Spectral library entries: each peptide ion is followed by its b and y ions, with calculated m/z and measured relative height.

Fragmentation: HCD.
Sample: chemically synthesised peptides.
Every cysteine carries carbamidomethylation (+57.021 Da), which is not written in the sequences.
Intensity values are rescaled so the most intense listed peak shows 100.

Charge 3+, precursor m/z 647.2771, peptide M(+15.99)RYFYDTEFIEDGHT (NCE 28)
558.215 100 <y5+>, 671.299 96 <y6+>
818.368 96 <y7+>, 1122.456 72 <b8+>
892.366 52 <b6+>, 614.276 46 <b4+>
429.173 37 <y4+>, 497.210 33 <b7++>
1269.525 30 <b9+>, 993.413 26 <b7+>
777.339 25 <b5+>, 446.687 23 <b6++>
336.153 20 <y6++>, 947.411 18 <y8+>
257.124 17 <y2+>, 314.146 16 <y3+>
561.732 16 <b8++>, 120.066 14 <y1+>
409.688 13 <y7++>, 635.266 11 <b9++>
1048.458 8 <y9+>, 474.209 6 <y8++>

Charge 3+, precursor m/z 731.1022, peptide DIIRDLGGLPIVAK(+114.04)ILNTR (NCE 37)
953.541 100 <b9+>, 929.553 64 <y7+>
840.457 54 <b8+>, 1028.621 54 <y8+>
925.552 51 <y16++>, 616.378 40 <y5+>
858.516 31 <y6+>, 503.294 30 <y4+>
1163.678 19 <b11+>, 390.210 17 <y3+>
1238.758 13 <y10+>, 1141.705 11 <y9+>
175.119 8 <y1+>, 276.167 8 <y2+>
525.801 5 <b10++>, 613.330 5 <b5+>
1262.747 5 <b12+>, 429.761 4 <y6++>
465.280 4 <y7++>, 619.883 4 <y10++>
1333.784 4 <b13+>, 477.274 3 <b9++>
229.118 2 <b2+>, 420.732 2 <b8++>
498.303 2 <b4+>, 514.814 2 <y8++>
726.414 2 <b6+>, 783.436 2 <b7+>
1050.594 2 <b10+>

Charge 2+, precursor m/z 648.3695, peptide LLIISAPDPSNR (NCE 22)
685.326 100 <y6+>, 843.396 67 <y8+>
340.259 48 <b3+>, 227.175 42 <b2+>
956.480 34 <y9+>, 756.363 26 <y7+>
473.247 22 <y4+>, 611.413 21 <b6+>
535.285 18 <y10++>, 453.344 17 <b4+>
1069.564 13 <y10+>, 540.376 8 <b5+>
478.743 5 <y9++>, 343.167 2 <y6++>
588.274 2 <y5+>, 823.492 2 <b8+>
591.828 1 <y11++>

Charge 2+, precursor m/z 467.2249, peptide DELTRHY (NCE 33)
689.373 100 <y5+>, 576.289 95 <y4+>
245.077 70 <b2+>, 182.081 65 <y1+>
345.190 37 <y5++>, 475.241 27 <y3+>
615.310 25 <b5+>, 409.711 20 <y6++>
319.140 18 <y2+>, 752.369 16 <b6+>

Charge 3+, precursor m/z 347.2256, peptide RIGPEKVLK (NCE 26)
327.214 100 <b3+>, 553.309 45 <b5+>
147.113 24 <y1+>, 359.265 24 <y3+>
390.740 22 <b7++>, 260.197 19 <y2+>
487.360 19 <y4+>, 681.404 18 <b6+>
447.282 12 <b8++>, 616.403 10 <y5+>
270.192 9 <b2+>, 244.184 6 <y4++>
357.231 6 <y6++>, 424.267 5 <b4+>
780.473 5 <b7+>, 385.742 4 <y7++>
212.637 2 <b4++>, 770.477 2 <y7+>
442.284 1 <y8++>, 713.456 1 <y6+>

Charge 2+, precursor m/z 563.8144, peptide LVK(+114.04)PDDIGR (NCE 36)
672.331 100 <y6+>, 345.224 23 <y3+>
914.469 22 <y7+>, 455.298 14 <b3+>
460.251 14 <y4+>, 457.738 12 <y7++>
575.278 6 <y5+>, 175.119 5 <y1+>
213.160 4 <b2+>, 232.140 2 <y2+>
336.669 2 <y6++>, 1013.537 2 <y8+>